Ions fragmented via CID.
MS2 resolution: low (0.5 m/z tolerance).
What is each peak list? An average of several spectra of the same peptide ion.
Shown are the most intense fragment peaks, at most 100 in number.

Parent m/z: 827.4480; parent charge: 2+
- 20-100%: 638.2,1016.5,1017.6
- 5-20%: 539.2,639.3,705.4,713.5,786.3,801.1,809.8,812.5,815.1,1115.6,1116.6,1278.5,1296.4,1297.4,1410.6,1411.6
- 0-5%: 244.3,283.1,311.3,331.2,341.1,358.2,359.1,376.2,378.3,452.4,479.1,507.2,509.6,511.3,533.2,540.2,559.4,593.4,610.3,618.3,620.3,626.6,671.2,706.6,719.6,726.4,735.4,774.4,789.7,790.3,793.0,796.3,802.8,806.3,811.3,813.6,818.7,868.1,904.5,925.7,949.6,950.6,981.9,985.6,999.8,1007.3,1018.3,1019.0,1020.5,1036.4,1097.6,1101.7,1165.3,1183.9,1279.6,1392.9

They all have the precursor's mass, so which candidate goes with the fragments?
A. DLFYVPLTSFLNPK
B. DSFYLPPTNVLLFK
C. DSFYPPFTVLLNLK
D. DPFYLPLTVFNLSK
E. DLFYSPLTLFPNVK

Option A.

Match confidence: 99%
Fragment annotation: 1016.5 y9, 638.2 b5, 1017.6 y9 isotope, 1296.4 b11, 1115.6 y10, 1410.6 b12, 539.2 b4, 1278.5 y11, 639.3 b5 isotope, 713.5 y12 2+, 705.4 y6, 1116.6 y10 isotope, 1411.6 b12 isotope, 1297.4 b11 isotope, 949.6 b8, 806.3 y7, 1036.4 b9, 376.2 b3, 1279.6 y11 isotope, 610.3 a5, 618.3 y5, 620.3 b5-H2O, 1097.6 y10-H2O, 511.3 a4, 950.6 b8 isotope, 706.6 y6 isotope, 540.2 b4 isotope